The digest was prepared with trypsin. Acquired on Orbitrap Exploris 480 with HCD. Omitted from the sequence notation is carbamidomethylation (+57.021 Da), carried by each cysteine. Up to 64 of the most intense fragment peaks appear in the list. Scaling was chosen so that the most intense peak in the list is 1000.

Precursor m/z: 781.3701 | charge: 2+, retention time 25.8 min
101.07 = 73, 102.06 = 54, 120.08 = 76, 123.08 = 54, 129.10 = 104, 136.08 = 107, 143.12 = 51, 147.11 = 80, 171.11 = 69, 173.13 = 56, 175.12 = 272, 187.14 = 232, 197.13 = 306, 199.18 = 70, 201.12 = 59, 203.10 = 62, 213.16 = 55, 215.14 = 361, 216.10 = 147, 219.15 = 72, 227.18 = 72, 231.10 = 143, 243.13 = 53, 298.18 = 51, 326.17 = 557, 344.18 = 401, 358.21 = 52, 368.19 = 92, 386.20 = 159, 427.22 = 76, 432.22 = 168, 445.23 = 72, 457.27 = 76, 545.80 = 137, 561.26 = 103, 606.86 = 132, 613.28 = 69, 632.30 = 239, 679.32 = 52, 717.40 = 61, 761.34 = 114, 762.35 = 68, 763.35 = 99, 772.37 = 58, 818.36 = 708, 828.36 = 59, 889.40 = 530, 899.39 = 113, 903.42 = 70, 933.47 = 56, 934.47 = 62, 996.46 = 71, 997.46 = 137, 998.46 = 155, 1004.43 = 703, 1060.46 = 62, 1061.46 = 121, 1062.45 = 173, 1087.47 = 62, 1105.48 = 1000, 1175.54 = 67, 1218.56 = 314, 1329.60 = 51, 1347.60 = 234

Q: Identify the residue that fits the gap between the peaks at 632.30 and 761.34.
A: Observed 129.04, residue mass 129.04, matched to glutamate (E).

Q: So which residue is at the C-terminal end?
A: R (arginine).

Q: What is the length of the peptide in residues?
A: A total of 15 residues.

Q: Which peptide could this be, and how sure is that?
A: ITELTDAGEAEGAER
Confidence in the match: very high
Close rivals: none found

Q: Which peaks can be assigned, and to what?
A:
175.12: y(1)
432.22: y(4)
561.26: y(5)
632.30: y(6)
761.34: y(7)
818.36: y(8)
889.40: y(9)
1004.43: y(10)
1105.48: y(11)
1218.56: y(12)
1347.60: y(13)
215.14: b(2)
344.18: b(3)
457.27: b(4)
1087.47: y(11)-H2O
1329.60: y(13)-H2O
197.13: b(2)-H2O
326.17: b(3)-H2O
187.14: a(2)
772.37: p-H2O(2+)
203.10: internal-TE-CO
231.10: internal-TE
243.13: internal-EL
445.23: internal-TELT
102.06: Imm-E

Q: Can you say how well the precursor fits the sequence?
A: The m/z calculates to 781.3706, so the error is -0.7 ppm.

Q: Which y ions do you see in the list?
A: y1, y4, y5, y6, y7, y8, y9, y10, y11, y12 and y13.